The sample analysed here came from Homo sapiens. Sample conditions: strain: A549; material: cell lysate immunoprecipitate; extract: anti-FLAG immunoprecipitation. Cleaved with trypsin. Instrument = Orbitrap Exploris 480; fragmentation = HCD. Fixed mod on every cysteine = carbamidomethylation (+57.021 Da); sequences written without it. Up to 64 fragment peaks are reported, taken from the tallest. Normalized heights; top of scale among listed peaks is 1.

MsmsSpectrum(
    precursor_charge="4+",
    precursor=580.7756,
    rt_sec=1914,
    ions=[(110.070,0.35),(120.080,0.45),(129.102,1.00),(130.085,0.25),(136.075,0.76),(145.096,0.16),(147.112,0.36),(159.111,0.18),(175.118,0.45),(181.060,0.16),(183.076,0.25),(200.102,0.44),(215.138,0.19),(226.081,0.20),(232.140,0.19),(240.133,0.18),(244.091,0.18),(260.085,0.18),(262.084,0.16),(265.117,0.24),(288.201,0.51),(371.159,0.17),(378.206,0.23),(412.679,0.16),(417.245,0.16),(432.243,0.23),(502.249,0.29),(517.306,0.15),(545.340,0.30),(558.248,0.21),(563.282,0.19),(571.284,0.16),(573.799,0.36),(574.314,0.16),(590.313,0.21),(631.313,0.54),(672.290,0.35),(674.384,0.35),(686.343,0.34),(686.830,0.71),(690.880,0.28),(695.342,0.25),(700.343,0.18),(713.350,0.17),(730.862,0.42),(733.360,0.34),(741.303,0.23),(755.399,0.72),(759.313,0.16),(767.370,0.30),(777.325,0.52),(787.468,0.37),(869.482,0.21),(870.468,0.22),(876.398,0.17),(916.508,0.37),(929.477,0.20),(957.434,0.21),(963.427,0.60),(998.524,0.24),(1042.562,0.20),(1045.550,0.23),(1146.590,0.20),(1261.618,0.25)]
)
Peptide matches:
1. KQGEDNSTAQDTEELEKEIR (99%)
Molecular formula: C93H154N28O41 | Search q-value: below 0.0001 | Protein: Protein LYRIC (MTDH, Q86UE4) | Measured neutral mass: 2319.073 Da
Interpreted peaks: b2-H2O(2+) at 120.080, y1 at 175.118, b2-NH3 at 240.133, y2 at 288.201, b7-H2O(2+) at 371.159, y3 at 417.245, y4 at 545.340, b5 at 558.248, y9(2+) at 573.799, y10(2+) at 631.313, b6 at 672.290, y5 at 674.384, y11-H2O(2+) at 686.343, y11-NH3(2+) at 686.830, y11(2+) at 695.342, y12(2+) at 730.862, b7-H2O at 741.303, b7 at 759.313, y6 at 787.468, y7 at 916.508, y8 at 1045.550, y9 at 1146.590, y10 at 1261.618
Another precursor seems to contribute: LRNEYGPVLHMPTSK, 3+, precursor 581.30. Ions: y1 at 147.112, y4 at 432.243, y5 at 563.282, y6 at 700.343, b6 at 733.360, b8 at 929.477, b9 at 1042.562